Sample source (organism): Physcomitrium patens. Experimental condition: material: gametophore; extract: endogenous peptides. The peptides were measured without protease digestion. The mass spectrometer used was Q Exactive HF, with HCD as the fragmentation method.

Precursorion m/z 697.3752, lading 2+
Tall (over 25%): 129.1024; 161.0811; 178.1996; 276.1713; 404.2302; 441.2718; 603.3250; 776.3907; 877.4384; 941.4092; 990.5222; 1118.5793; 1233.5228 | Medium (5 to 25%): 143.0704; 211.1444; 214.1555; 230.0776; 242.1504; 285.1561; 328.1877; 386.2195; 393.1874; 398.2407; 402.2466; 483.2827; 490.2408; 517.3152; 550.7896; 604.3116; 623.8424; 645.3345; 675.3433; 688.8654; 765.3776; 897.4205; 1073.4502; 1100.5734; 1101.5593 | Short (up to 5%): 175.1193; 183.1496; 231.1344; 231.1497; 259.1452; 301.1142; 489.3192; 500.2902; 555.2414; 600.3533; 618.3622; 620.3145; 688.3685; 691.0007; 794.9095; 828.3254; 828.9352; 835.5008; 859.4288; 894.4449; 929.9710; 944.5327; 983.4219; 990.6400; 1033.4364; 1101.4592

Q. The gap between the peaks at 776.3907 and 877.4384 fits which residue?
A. They sit 101.0477 apart, and that matches threonine (T) (residue mass 101.0477).

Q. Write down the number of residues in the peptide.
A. 12 amino acid residues.

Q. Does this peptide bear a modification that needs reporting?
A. No, none to report.

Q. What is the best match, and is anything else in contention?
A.
  FKQITTASDNLR (almost certain, 99%)

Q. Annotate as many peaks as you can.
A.
* 175.1193 = y1
* 402.2466 = y3
* 604.3116 = y5
* 675.3433 = y6
* 776.3907 = y7
* 877.4384 = y8
* 990.5222 = y9
* 1118.5793 = y10
* 623.8424 = y11^2+
* 276.1713 = b2
* 404.2302 = b3
* 517.3152 = b4
* 618.3622 = b5
* 859.4288 = y8-18
* 1100.5734 = y10-18
* 1101.5593 = y10-17
* 550.7896 = y10-18^2+
* 259.1452 = b2-17
* 386.2195 = b3-18
* 500.2902 = b4-17
* 600.3533 = b5-18
* 489.3192 = a4
* 688.3685 = p-18^2+
* 688.8654 = p-17^2+
* 214.1555 = internal QI-28
* 230.0776 = internal DN
* 242.1504 = internal QI

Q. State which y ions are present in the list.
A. y1, y3, y5, y6, y7, y8, y9, y10 and y11.

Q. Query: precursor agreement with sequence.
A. m/z calculated: 697.3753. Resulting error: -0.2 ppm.

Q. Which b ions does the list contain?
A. b2, b3, b4 and b5.